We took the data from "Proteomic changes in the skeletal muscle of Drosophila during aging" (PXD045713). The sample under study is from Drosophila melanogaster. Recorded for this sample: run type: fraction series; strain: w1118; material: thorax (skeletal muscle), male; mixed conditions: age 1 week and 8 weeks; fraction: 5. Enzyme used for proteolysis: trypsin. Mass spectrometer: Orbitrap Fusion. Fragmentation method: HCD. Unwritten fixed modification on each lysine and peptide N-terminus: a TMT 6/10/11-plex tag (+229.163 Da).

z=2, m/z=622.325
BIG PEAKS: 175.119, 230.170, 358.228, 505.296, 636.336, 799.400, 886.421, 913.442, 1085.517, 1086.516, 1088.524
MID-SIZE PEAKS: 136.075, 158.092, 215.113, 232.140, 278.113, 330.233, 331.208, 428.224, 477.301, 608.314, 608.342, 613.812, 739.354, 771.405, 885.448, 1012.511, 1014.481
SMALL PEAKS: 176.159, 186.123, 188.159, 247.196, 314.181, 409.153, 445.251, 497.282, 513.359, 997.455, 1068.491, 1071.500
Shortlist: {"QFMYNVGR": "confident"}
Molecular formula: C53[13C]4H87N14[15N]O14S
Theoretical neutral mass: 1242.6382 Da
Explained intensity: 68%
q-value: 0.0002
Protein match: LD43819p (Dmel\CG1416, Q9V9Q4)
Species: Drosophila melanogaster
Peaks accounted for:
175.119 → y1
232.140 → y2
331.208 → y3
445.251 → y4
608.314 → y5
739.354 → y6
886.421 → y7
358.228 → b1
505.296 → b2
636.336 → b3
799.400 → b4
913.442 → b5
1012.511 → b6
158.092 → y1-NH3
215.113 → y2-NH3
314.181 → y3-NH3
428.224 → y4-NH3
330.233 → a1
477.301 → a2
608.342 → a3
771.405 → a4
885.448 → a5
613.812 → p-NH3^2+
278.113 → int(YN)
409.153 → int(MYN)
136.075 → immonium Y
230.170 → tag ion